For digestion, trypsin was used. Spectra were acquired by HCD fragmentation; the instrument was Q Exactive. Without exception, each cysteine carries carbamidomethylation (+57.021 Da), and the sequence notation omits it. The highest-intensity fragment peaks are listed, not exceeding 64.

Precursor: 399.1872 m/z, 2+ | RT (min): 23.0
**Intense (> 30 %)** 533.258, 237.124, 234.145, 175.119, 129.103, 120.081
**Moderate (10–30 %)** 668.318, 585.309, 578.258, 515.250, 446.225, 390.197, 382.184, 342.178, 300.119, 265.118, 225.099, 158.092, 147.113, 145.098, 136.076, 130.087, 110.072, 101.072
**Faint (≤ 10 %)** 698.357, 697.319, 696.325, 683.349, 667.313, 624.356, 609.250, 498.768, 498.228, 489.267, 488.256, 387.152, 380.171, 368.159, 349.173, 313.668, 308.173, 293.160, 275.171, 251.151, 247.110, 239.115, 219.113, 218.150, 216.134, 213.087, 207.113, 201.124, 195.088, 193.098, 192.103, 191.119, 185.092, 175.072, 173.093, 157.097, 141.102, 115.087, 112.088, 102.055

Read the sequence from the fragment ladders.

For precursor m/z 399.1872 and charge 2+: neutral mass 796.360 Da.

y-ion series, C-terminus onward, starting at 19.018 (water plus a proton):
y1 147.113: +128.095 = K
y2 234.145: +87.032 = S
y3 349.173: +115.028 = D
y4 446.225: +97.052 = P
y5 533.258: +87.033 = S
y6 696.325: +163.067 = Y
Final y -> MH+: 101.04 = T

This spectrum was matched to TYSPDSK, which has a computed mass of 796.360 Da.

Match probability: 99%
Ions assigned: y1-H2O 129.103, y1-NH3 130.087, immonium Y 136.076, y1 147.113, y2-H2O 216.134, y2 234.145, a2 237.124, b2-H2O 247.110, b2 265.118, internal SPD 300.119, y3 349.173, internal SPDS 387.152, y4 446.225, y5-H2O 515.250, y5 533.258, y6 696.325